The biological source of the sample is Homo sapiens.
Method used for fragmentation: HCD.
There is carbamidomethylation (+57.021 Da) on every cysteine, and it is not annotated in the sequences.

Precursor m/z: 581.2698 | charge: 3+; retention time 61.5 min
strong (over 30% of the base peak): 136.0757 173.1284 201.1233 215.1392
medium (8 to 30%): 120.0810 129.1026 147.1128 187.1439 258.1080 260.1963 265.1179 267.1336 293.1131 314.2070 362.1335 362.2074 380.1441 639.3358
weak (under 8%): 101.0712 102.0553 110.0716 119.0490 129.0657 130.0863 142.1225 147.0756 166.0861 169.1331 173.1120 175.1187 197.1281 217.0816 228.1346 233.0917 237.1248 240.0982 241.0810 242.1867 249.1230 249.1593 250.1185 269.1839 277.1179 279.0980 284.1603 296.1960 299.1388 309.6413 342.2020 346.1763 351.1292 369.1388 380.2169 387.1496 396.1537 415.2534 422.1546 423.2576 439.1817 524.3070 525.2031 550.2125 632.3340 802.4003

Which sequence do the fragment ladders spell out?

Charge 3+ and m/z 581.2698 put the neutral mass of the precursor at 1740.788 Da.

y series (read from the C-terminus; start 19.018, water plus a proton):
y1 147.1128: +128.0950 = K
y2 260.1963: +113.0835 = L/I
y3 423.2576: +163.0613 = Y
y4 524.3070: +101.0494 = T
y5 639.3358: +115.0288 = D
y6 802.4003: +163.0645 = Y
What remains between the final y ion and the whole peptide (MH+)? 939.39 = a gap, left open

From the N-terminus, the b series, with one proton (1.007) as its origin:
b2 293.1131: +292.1058 = maybe E + Y; order not shown
b3 422.1546: +129.0415 = E
b4 550.2125: +128.0579 = Q

From b 550.2125, y 802.4003 and the neutral mass: 390.19 = a gap, left open

What the steps support is <gap 292.1058>EQ<gap 390.19>YDTYLK; they leave the rest open. Read L as L or I.

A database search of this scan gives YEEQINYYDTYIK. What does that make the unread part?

The gap of 292.1058 is YE, calculated 292.106.
The gap of 390.19 is INY, calculated 390.190.
Its calculated mass is 1740.788 Da, and the precursor gives 1740.788.

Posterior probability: 99%
Fragment assignments: Q immonium = 101.07; E immonium = 102.06; y1-H2O = 129.10; y1-NH3 = 130.09; Y immonium = 136.08; y1 = 147.11; y2-H2O = 242.19; y2 = 260.20; a2 = 265.12; b2 = 293.11; YDT-H2O internal = 362.13; EEQ-H2O internal = 369.14; YDT internal = 380.14; EEQ internal = 387.15; b3 = 422.15; y3 = 423.26; y4 = 524.31; b4 = 550.21; y5 = 639.34; y6 = 802.40